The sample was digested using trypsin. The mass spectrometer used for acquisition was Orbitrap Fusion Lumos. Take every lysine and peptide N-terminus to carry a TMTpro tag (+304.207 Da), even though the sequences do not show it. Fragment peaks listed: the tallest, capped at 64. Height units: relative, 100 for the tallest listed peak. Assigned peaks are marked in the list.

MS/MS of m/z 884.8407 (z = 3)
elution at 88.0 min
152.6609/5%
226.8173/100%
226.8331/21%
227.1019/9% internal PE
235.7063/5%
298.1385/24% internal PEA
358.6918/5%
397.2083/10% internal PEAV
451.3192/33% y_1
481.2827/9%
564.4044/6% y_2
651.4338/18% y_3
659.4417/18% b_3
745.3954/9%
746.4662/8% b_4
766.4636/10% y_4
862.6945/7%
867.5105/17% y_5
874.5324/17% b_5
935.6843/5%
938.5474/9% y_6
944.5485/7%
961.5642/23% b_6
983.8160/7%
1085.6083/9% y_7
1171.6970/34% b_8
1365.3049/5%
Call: QLLSQSPLPEAVFATDSLK (confidence 99%)
Mods: only the fixed ones
Calculated mass: 2651.5031 Da
Error: -1.1 ppm
Bonds covered: 12 of 18